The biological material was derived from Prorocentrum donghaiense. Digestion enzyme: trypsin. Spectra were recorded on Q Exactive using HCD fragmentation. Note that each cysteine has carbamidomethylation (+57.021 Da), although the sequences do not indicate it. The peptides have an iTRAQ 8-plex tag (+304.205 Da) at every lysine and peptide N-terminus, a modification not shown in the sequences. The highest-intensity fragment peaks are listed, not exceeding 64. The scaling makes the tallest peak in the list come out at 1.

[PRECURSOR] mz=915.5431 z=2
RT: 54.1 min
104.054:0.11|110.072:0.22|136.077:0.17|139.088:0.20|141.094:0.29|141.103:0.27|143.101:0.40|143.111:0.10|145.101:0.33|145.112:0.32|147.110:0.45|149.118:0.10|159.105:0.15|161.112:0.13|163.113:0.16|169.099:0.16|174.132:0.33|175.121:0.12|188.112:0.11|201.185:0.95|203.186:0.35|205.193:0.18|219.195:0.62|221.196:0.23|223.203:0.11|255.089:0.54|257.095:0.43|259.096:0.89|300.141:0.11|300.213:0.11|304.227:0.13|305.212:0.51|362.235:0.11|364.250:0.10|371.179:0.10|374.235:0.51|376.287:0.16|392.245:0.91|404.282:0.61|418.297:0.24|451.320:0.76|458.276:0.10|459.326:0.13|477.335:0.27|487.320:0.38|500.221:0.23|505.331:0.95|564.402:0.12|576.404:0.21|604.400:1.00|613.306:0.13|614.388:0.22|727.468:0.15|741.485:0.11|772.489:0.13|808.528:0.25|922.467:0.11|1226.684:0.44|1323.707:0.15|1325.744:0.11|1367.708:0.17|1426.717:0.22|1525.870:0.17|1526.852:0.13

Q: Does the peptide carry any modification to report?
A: No, there is none to report.

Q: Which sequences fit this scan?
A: SIVPAMAELYK (90%)

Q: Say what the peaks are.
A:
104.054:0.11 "M immonium"|110.072:0.22 "none"|136.077:0.17 "Y immonium"|139.088:0.20 "none"|141.094:0.29 "none"|141.103:0.27 "none"|143.101:0.40 "none"|143.111:0.10 "none"|145.101:0.33 "none"|145.112:0.32 "none"|147.110:0.45 "none"|149.118:0.10 "none"|159.105:0.15 "none"|161.112:0.13 "none"|163.113:0.16 "none"|169.099:0.16 "none"|174.132:0.33 "none"|175.121:0.12 "none"|188.112:0.11 "none"|201.185:0.95 "none"|203.186:0.35 "none"|205.193:0.18 "none"|219.195:0.62 "none"|221.196:0.23 "none"|223.203:0.11 "none"|255.089:0.54 "none"|257.095:0.43 "none"|259.096:0.89 "none"|300.141:0.11 "internal PAM"|300.213:0.11 "none"|304.227:0.13 "none"|305.212:0.51 "whole tag"|362.235:0.11 "none"|364.250:0.10 "a1"|371.179:0.10 "internal PAMA"|374.235:0.51 "none"|376.287:0.16 "none"|392.245:0.91 "b1"|404.282:0.61 "none"|418.297:0.24 "none"|451.320:0.76 "y1"|458.276:0.10 "none"|459.326:0.13 "none"|477.335:0.27 "a2"|487.320:0.38 "b2-H2O"|500.221:0.23 "internal PAMAE"|505.331:0.95 "b2"|564.402:0.12 "none"|576.404:0.21 "a3"|604.400:1.00 "b3"|613.306:0.13 "internal PAMAEL"|614.388:0.22 "y2"|727.468:0.15 "y3"|741.485:0.11 "none"|772.489:0.13 "b5"|808.528:0.25 "none"|922.467:0.11 "none"|1226.684:0.44 "y8"|1323.707:0.15 "none"|1325.744:0.11 "y9"|1367.708:0.17 "none"|1426.717:0.22 "none"|1525.870:0.17 "none"|1526.852:0.13 "none"

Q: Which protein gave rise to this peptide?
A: Photosystem I reaction center subunit III (PCOR1329_LOCUS11048, A0ABN9QH21, Prorocentrum cordatum), residues 503 to 513 (not unique: other genes encoding it, 4).

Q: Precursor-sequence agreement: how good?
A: The error is +7.3 ppm, given a calculated m/z of 915.5364.